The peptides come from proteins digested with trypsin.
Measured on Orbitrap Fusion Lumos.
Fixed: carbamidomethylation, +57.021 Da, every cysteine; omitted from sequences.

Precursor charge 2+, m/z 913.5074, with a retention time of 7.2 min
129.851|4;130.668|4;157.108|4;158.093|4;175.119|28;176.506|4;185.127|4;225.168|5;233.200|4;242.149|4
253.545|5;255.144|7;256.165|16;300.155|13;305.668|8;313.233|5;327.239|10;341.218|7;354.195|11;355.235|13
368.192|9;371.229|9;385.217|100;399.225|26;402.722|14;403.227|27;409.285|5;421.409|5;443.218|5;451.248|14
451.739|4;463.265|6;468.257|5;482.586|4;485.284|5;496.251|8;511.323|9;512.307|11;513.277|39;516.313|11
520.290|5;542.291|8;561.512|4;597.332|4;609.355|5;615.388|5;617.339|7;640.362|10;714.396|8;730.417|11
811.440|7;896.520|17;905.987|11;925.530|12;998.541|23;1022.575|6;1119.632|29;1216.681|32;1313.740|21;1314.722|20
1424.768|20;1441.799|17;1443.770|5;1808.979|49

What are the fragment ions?
175.119 = y1 | 925.530 = y9 | 463.265 = y9++ | 1022.575 = y10 | 1119.632 = y11 | 1216.681 = y12 | 1313.740 = y13 | 1441.799 = y14 | 385.217 = b3 | 513.277 = b4 | 451.248 = b8++ | 998.541 = b9 | 157.108 = y1-H2O | 158.093 = y1-NH3 | 255.144 = y2-NH3 | 520.290 = y5-NH3 | 617.339 = y6-NH3 | 714.396 = y7-NH3 | 811.440 = y8-NH3 | 1424.768 = y14-NH3 | 368.192 = b3-NH3 | 496.251 = b4-NH3 | 485.284 = a4

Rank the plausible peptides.
  RIDQPPPPPPPPPPAPR	99%

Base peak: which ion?
m/z 385.217 is labelled b3, which refers to the first 3 residues (RID), charge 1+.

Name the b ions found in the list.
b3, b4, b8 and b9.

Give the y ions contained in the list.
y1, y9, y10, y11, y12, y13 and y14.

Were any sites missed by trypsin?
Uncut after R1; total 1.